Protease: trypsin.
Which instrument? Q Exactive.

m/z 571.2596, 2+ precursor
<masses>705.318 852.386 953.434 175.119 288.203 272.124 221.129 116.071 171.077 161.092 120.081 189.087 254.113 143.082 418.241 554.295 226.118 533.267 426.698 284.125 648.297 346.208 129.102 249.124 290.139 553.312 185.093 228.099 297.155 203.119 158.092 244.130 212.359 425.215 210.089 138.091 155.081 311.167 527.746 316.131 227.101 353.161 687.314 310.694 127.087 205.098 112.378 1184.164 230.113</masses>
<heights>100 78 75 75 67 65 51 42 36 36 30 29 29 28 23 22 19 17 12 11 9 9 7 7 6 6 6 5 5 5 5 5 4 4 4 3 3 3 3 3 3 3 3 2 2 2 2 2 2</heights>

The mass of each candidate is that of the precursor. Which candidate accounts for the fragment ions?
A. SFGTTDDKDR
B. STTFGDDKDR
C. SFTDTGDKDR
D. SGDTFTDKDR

Select B (STTFGDDKDR). In terms of matched b and y ions, the counts are 7 for A, 12 for B, 6 for C and 6 for D.

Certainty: near certain
Ion assignments: 120.081 immonium F, 158.092 y1-NH3, 161.092 a2, 171.077 b2-H2O, 175.119 y1, 189.087 b2, 205.098 int(FG), 221.129 int(TF-CO), 244.130 int(DK), 249.124 int(TF), 272.124 b3-H2O, 290.139 b3, 353.161 y6 2+, 418.241 y3, 426.698 b8 2+, 527.746 y9 2+, 533.267 y4, 648.297 y5, 687.314 y6-H2O, 705.318 y6, 852.386 b8, 953.434 y8